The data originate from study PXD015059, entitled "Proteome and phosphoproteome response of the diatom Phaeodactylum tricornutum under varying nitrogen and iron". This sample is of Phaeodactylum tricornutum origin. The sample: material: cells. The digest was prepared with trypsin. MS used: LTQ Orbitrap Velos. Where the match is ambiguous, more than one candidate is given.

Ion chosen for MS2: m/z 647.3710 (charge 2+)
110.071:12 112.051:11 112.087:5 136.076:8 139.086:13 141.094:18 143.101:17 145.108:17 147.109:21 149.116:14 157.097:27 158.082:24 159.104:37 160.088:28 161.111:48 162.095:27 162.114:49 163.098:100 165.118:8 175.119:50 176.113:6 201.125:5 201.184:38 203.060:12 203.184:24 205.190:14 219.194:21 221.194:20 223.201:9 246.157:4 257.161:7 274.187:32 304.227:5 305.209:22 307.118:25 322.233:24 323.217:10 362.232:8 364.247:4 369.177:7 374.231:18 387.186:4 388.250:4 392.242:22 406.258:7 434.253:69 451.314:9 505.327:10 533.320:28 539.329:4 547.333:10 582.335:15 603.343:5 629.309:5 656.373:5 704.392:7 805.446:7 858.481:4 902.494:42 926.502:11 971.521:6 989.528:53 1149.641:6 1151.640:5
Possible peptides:
1. (+304.21)-SPTTSIQ(+0.98)VR (strong)
Error: +2.4 ppm; Share of listed intensity explained: 15%; Observed mass: 1292.727 Da; Residues whose order the peaks leave open: S5-Q7
Annotated peaks:
112.087,immonium R-NH3
175.119,y1
257.161,y2-NH3
274.187,y2
364.247,a1
392.242,b1
603.343,y5
704.392,y6
805.446,y7
902.494,y8